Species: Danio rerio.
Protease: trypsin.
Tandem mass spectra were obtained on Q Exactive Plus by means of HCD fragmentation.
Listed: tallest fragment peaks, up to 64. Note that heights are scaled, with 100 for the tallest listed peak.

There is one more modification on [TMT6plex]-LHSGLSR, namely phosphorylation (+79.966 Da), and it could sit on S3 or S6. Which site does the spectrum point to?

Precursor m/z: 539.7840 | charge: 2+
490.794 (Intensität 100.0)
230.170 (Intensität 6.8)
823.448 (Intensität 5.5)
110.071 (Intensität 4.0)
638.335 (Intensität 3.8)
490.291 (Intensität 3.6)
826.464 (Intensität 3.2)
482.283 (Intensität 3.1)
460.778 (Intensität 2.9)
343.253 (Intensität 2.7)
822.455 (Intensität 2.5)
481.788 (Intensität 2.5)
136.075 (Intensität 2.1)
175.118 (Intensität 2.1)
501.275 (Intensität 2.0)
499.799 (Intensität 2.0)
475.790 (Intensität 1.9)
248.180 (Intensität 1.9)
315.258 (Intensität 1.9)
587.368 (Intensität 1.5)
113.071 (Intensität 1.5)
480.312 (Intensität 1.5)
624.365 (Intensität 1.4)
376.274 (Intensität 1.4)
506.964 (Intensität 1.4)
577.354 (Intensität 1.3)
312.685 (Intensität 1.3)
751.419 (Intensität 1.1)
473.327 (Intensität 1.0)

There is a fit between b4++ at 312.685 and b4 at 624.365 and S6, and none between b4++ at 312.685 and b4 at 624.365 and S3. It sits on S6: [TMT6plex]-LHSGLS[Phospho]R.

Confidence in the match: good
Not ruled out: [TMT6plex]-IHSGLS[Phospho]R (speculative)
Annotated peaks for the first candidate: y1 (175.12), b1 (343.25), b2 (480.31), b4 (624.37), b4++ (312.69), y5-H3PO4 (501.28), y6-H3PO4 (638.34), a1 (315.26), parent-H3PO4++ (490.79), imm(H) (110.07), tag ion (230.17)